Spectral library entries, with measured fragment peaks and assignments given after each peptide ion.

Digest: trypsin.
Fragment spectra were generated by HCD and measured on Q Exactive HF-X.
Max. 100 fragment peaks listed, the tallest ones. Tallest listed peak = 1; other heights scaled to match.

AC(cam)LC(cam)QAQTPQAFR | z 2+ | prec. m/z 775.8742
BEGIN PEAKS
101.073 [0.054] Imm-Q;
112.089 [0.042] Imm-R-17;
115.088 [0.048];
120.082 [0.041] Imm-F;
129.104 [0.074];
133.045 [0.080] Imm-C(cam);
136.078 [0.059];
143.120 [0.050];
147.115 [0.078];
158.095 [0.052] y1-17;
170.094 [0.042];
171.115 [0.084];
175.121 [0.937] y1;
178.068 [0.042];
181.063 [0.070];
187.147 [0.042];
193.848 [0.061];
200.106 [0.052] QA internal;
201.126 [0.073];
204.083 [0.141] a2;
210.029 [0.051];
215.052 [0.163];
215.142 [0.050];
226.121 [0.047] PQ internal;
232.078 [0.918] b2;
242.153 [0.077];
246.130 [0.074] C(cam)L-28 internal;
254.153 [0.352];
258.148 [0.044];
262.089 [0.155];
271.181 [0.054];
274.126 [0.180] C(cam)L internal;
276.161 [0.045];
287.138 [0.044];
289.100 [0.173] C(cam)Q internal;
300.933 [0.134];
322.192 [0.182] y2;
331.111 [0.049];
345.163 [0.361] b3;
349.125 [0.049];
360.140 [0.068] C(cam)QA internal;
362.190 [0.088];
371.195 [0.051];
372.201 [0.088];
373.141 [0.046];
387.213 [0.050];
393.230 [0.163] y3;
402.185 [0.122] LC(cam)Q internal;
403.237 [0.088];
404.239 [0.117];
405.238 [0.118];
414.187 [0.060];
417.989 [0.052];
434.160 [0.058] C(cam)LC(cam) internal;
471.272 [0.054];
473.226 [0.077] LC(cam)QA internal;
477.202 [0.050] a4;
504.276 [0.052];
505.195 [0.113] b4;
521.291 [0.046] y4;
522.224 [0.039];
531.301 [0.274];
542.250 [0.069];
548.328 [0.086];
562.220 [0.042] C(cam)LC(cam)Q internal;
594.792 [0.060] y10-18(2+);
595.285 [0.060] y10-17(2+);
601.321 [0.096] y5-17;
603.796 [0.109] y10(2+);
618.344 [1.000] y5;
633.258 [0.080] b5;
647.396 [0.300];
660.317 [0.069];
677.345 [0.043];
687.267 [0.041] b6-17;
704.282 [0.136];
719.394 [0.645] y6;
731.406 [0.079];
733.399 [0.039];
757.418 [0.153];
758.422 [0.617];
759.406 [0.089];
767.373 [0.049];
829.446 [0.056] y7-18;
830.427 [0.068] y7-17;
837.496 [0.172];
847.453 [0.594] y7;
875.446 [0.046];
875.952 [0.062];
903.458 [0.056];
918.490 [0.723] y8;
933.399 [0.058] b8;
1028.542 [0.039] y9-18;
1029.517 [0.107] y9-17;
1046.556 [0.548] y9;
1089.522 [0.089];
1189.559 [0.090] y10-17;
1206.584 [0.505] y10;
1289.631 [0.078];
1319.662 [0.270] y11
END PEAKS
Match probability: 99%

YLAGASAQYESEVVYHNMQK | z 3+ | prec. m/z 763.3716
BEGIN PEAKS
101.073 [0.057] Imm-Q;
102.057 [0.031] Imm-E;
119.051 [0.024];
120.083 [0.024];
129.068 [0.032] AG internal;
129.104 [0.048] y1-18;
130.068 [0.021];
130.089 [0.024] y1-17;
136.078 [0.859] Imm-Y;
141.104 [0.129];
147.115 [0.056] y1;
155.084 [0.020];
157.136 [0.036] LA-28 internal;
159.079 [0.036] AS internal;
159.095 [0.032];
171.116 [0.020];
175.122 [0.044];
185.131 [0.042] LA internal;
187.090 [0.040];
200.106 [0.065] AQ internal;
201.091 [0.020];
215.142 [0.042];
216.101 [0.024] GAS internal;
216.921 [0.028];
229.122 [0.020] EV internal;
242.154 [0.023] LAG internal;
243.137 [0.075];
249.163 [1.000] a2;
257.165 [0.020] y2-18;
258.148 [0.023] y2-17;
269.128 [0.078] SAQ-18 internal;
272.127 [0.025];
272.180 [0.142];
274.191 [0.097];
275.174 [0.043] y2;
277.159 [0.413] b2;
282.185 [0.021];
287.139 [0.088] SAQ internal;
292.134 [0.028] QY internal;
300.176 [0.367];
300.925 [0.033];
303.175 [0.021];
313.193 [0.020] LAGA internal;
324.196 [0.028];
340.167 [0.031];
342.206 [0.033];
348.198 [0.044] b3;
358.178 [0.057] ASAQ internal;
363.171 [0.029] AQY internal;
371.198 [0.026];
375.202 [0.022];
399.244 [0.035];
406.219 [0.047] y3;
413.244 [0.026];
448.259 [0.025];
486.232 [0.043];
520.262 [0.096] y4;
521.257 [0.024];
588.311 [0.020];
613.332 [0.035];
649.299 [0.032];
657.322 [0.134] y5;
671.334 [0.026];
726.438 [0.098];
745.372 [0.031] b8-17;
751.384 [0.041];
778.342 [0.027];
813.471 [0.154];
818.885 [0.032] y13-18(2+);
819.377 [0.059] y13-17(2+);
820.389 [0.215] y6;
827.892 [0.038] y13(2+);
863.419 [0.057] y14(2+);
866.404 [0.032];
906.930 [0.093] y15(2+);
912.545 [0.081];
919.460 [0.130] y7;
942.441 [0.034] y16(2+);
953.448 [0.055];
962.434 [0.028] y17-17(2+);
970.958 [0.114] y17(2+);
983.584 [0.059];
997.467 [0.032] y18-18(2+);
997.954 [0.029] y18-17(2+);
1006.479 [0.219] y18(2+);
1018.524 [0.075] y8;
1040.480 [0.079];
1041.471 [0.025];
1063.509 [0.025];
1112.622 [0.046];
1127.510 [0.231];
1147.569 [0.040] y9;
1148.554 [0.020];
1183.669 [0.053];
1184.642 [0.027];
1226.582 [0.204];
1234.611 [0.125] y10;
1363.646 [0.092] y11;
1526.716 [0.097] y12;
1654.750 [0.020] y13
END PEAKS
Match probability: 99%

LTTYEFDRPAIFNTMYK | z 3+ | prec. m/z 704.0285
BEGIN PEAKS
101.073 [0.083];
104.055 [0.228] Imm-M;
110.073 [0.046];
120.083 [0.117] Imm-F;
125.109 [0.053];
129.104 [0.206] y1-18;
130.071 [0.068];
130.088 [0.141] y1-17;
136.078 [1.000] Imm-Y;
142.125 [0.192];
143.120 [0.389];
147.115 [0.326] y1;
152.109 [0.104];
169.136 [0.084];
175.093 [0.307];
181.100 [0.155];
185.094 [0.044];
187.147 [0.420] a2;
197.131 [0.182] b2-18;
198.126 [0.085];
199.183 [0.056];
203.088 [0.456];
207.115 [0.056];
215.142 [0.300] b2;
218.153 [0.044];
219.116 [0.140];
227.179 [0.041];
228.138 [0.052];
235.111 [0.054];
237.126 [0.224];
240.138 [0.073];
242.153 [0.049];
265.122 [0.072];
275.107 [0.062];
280.169 [0.043];
285.160 [0.234];
292.134 [0.583];
293.142 [0.069];
298.181 [0.156] b3-18;
298.217 [0.048];
300.937 [0.056];
310.181 [0.265] y2;
315.207 [0.619];
332.201 [0.138] AIF internal;
363.171 [0.168] FNT internal;
366.153 [0.256];
383.180 [0.148];
398.246 [0.089];
405.219 [0.089];
416.257 [0.216];
417.255 [0.039];
427.206 [0.055];
441.223 [0.061] y3;
466.312 [0.041];
476.259 [0.116] IFNT internal;
485.279 [0.048];
494.214 [0.177] FNTM internal;
503.290 [0.302];
512.322 [0.074];
542.270 [0.044] y4;
547.297 [0.052];
562.278 [0.046] b9(2+);
579.303 [0.056];
594.846 [0.057];
607.301 [0.111];
616.377 [0.370];
620.839 [0.064] y10(2+);
654.321 [0.101];
678.341 [0.129];
692.857 [0.136];
729.461 [0.377];
743.379 [0.092] y12-17(2+);
751.886 [0.183] y12(2+);
777.387 [0.128];
790.444 [0.051];
791.432 [0.059];
792.405 [0.040];
800.499 [0.779];
800.879 [0.054];
803.382 [0.053] y6;
816.410 [0.288] y13(2+);
857.437 [0.103];
897.942 [0.238] y14(2+);
913.584 [0.623];
913.985 [0.043];
948.468 [0.419] y15(2+);
962.506 [0.121];
971.002 [0.047];
981.476 [0.041];
994.499 [0.090];
998.992 [0.149] y16(2+);
999.492 [0.204] y16(2+) M+1;
1018.552 [0.047];
1024.619 [0.110];
1041.644 [0.238];
1084.559 [0.042] y9;
1093.561 [0.094];
1204.714 [0.129];
1275.750 [0.051];
1384.708 [0.042]
END PEAKS
Match probability: 99%

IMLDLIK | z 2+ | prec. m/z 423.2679
BEGIN PEAKS
104.055 [0.088] Imm-M;
120.083 [0.097];
124.114 [0.048];
129.104 [0.088] y1-18;
130.088 [0.077] y1-17;
143.120 [0.027];
147.115 [0.207] y1;
166.088 [0.018];
169.136 [0.838];
171.115 [0.039];
173.131 [0.015];
185.167 [0.025];
197.131 [0.024];
199.183 [0.031] LI-28 internal;
201.126 [0.019] LD-28 internal;
202.110 [0.010];
207.115 [0.019];
217.140 [1.000] a2;
227.179 [0.023] LI internal;
228.108 [0.032];
229.122 [0.095] LD internal;
242.190 [0.025] y2-18;
245.135 [0.220] b2;
258.149 [0.040];
260.200 [0.219] y2;
270.184 [0.018];
279.174 [0.023];
284.201 [0.027];
294.185 [0.068];
300.936 [0.046];
314.212 [0.033];
341.224 [0.027];
342.207 [0.435] LDL internal;
358.219 [0.016] b3;
360.163 [0.246] MLD internal;
366.726 [0.011] y6(2+);
373.285 [0.182] y3;
393.253 [0.018];
399.264 [0.013];
409.287 [0.017];
427.298 [0.063];
440.295 [0.017];
445.253 [0.094] a4;
455.293 [0.067] LDLI internal;
464.293 [0.051];
471.295 [0.012];
473.249 [0.247] b4;
488.314 [0.163] y4;
541.313 [0.015];
558.338 [0.043] a5;
563.363 [0.049];
583.389 [0.017] y5-18;
586.336 [0.058] b5;
601.400 [0.953] y5;
611.368 [0.012];
632.411 [0.010];
676.447 [0.032];
698.396 [0.019];
714.428 [0.016] y6-18;
732.442 [0.844] y6
END PEAKS
Match probability: 99%